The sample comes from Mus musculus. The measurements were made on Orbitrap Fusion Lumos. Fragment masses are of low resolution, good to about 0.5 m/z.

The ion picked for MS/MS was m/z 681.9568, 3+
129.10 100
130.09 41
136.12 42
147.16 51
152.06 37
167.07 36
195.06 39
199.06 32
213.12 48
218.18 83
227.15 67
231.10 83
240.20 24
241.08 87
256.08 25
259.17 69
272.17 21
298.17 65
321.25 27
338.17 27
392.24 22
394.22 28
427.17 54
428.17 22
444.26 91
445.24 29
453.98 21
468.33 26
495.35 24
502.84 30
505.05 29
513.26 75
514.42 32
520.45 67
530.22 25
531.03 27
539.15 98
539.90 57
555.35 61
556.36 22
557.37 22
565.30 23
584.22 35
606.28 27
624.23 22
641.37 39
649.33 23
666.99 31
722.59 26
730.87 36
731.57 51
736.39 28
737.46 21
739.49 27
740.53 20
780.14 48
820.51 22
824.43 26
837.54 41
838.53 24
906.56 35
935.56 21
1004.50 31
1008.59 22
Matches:
1) EEEPEAEKS(+79.97)PVKS(+79.97)PEAK: 0.99
Chemical formula: C80H132N20O38P2; Precursor mass error: -0.0 ppm; Protein's organism: Mus musculus; Neutral mass: 2042.849 Da
Peak assignments: 129.10 y1-H2O, 147.16 y1, 218.18 y2, 231.10 a2, 259.17 b2, 321.25 y6-H3PO4^2, 444.26 y4, 445.24 y4 13C, 453.98 y11^3, 468.33 y8^2, 502.84 y9-H3PO4^2, 513.26 y5-H3PO4, 514.42 y5-H3PO4 13C, 555.35 b9^2, 641.37 y6-H3PO4, 649.33 precursor-H3PO4^3, 739.49 y6, 780.14 y14-H3PO4^2 or y13^2, 935.56 y8